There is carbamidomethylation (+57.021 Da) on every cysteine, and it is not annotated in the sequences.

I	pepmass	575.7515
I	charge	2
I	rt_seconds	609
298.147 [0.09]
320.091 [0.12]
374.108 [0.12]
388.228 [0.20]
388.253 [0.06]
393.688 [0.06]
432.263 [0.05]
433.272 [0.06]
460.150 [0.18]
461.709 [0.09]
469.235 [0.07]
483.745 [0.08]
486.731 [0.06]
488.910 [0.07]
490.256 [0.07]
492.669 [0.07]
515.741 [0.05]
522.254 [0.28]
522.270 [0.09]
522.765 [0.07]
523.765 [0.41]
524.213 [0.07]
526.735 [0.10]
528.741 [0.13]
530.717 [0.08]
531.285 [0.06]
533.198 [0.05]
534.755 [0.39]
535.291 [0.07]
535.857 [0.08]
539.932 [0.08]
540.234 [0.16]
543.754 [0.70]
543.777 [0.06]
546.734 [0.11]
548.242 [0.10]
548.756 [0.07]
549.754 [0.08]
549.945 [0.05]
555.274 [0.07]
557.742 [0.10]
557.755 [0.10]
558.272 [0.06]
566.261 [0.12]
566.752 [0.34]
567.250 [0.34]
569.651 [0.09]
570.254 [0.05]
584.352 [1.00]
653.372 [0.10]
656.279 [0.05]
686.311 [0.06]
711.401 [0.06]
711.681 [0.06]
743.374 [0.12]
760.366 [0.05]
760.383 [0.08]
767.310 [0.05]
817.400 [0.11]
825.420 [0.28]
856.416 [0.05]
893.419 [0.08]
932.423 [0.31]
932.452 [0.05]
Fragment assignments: y3 (388.228); y9^2 (540.234); p-64^2 (543.754); p-18^2 (566.752); p-17^2 (567.250); y6 (760.383); y7 (817.400); y8 (932.423)
Proposed peptides: {"AM(ox)DGCP(ox)VNVR": "very low, 30%"}
Measured neutral mass: 1149.488 Da

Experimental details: The protein sample was treated with trypsin for digestion. The measurements were made on timsTOF Pro.